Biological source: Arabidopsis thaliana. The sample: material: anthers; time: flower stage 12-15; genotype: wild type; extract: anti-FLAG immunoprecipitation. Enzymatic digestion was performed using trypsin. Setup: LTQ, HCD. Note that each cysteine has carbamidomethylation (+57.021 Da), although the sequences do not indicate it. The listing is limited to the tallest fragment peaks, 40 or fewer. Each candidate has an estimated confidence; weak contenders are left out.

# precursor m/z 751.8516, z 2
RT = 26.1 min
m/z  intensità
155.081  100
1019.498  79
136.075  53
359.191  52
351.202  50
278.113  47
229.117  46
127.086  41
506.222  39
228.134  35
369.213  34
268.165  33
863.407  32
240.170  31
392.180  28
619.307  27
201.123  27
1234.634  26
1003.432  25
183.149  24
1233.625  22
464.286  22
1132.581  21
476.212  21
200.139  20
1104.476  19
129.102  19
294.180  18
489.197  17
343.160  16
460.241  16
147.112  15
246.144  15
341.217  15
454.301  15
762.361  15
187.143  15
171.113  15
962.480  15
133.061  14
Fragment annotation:
- 147.112: y1 +K
- 1003.432: y9
- 1104.476: y10 +T
- 171.113: b2 +LG
- 129.102: y1-H2O
- 136.075: immonium Y
Peptide matches: {"LGVETGGCSGFQYK": "very likely, 90%"}
Modifications: only the fixed ones | Elemental formula: C65H99N17O22S | Matched intensity: 13% | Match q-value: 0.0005
Looks chimeric with: GPITIGVTSGASTPDK/2 at m/z 750.90, with b2 155.081, b3 268.165, y3 359.191, b4 369.213, y4 460.241, y8 762.361, y9 863.407, y10 962.480, y11 1019.498, y12 1132.581, y13 1233.625